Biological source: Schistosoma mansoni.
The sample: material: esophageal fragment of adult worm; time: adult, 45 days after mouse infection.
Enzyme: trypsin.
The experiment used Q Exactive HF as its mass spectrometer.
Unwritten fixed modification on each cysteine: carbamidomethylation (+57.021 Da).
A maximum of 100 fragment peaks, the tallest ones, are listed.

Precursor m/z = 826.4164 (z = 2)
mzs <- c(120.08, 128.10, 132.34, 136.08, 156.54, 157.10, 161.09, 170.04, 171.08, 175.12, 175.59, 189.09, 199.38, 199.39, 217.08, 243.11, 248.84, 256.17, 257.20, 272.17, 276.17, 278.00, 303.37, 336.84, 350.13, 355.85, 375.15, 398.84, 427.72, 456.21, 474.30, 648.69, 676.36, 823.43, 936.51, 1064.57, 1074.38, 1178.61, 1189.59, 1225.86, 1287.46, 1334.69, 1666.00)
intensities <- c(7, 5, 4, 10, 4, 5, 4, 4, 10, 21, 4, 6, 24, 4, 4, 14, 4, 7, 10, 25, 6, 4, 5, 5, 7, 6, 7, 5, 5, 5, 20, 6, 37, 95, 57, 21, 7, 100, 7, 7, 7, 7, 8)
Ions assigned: [(120.08, "imm F"), (157.10, "GV internal"), (161.09, "a2"), (171.08, "b2-H2O"), (175.12, "y1"), (189.09, "b2"), (217.08, "SE internal"), (243.11, "NQ internal"), (276.17, "y2"), (350.13, "FSD internal"), (375.15, "b4"), (456.21, "b5-H2O"), (474.30, "y4"), (676.36, "y6"), (823.43, "y7"), (936.51, "y8"), (1064.57, "y9"), (1178.61, "y10"), (1334.69, "y12")]
Matches:
1. TSEGVNQLFSDVVTR - very high, 99%
Calculated monoisotopic mass: 1650.8213 Da | Mass error: -1.9 ppm | Matched intensity: 71% | Bond coverage: 11 of 14 | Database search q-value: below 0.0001 | Species: Schistosoma mansoni | Order taken from the database: T1-S2, S10-D11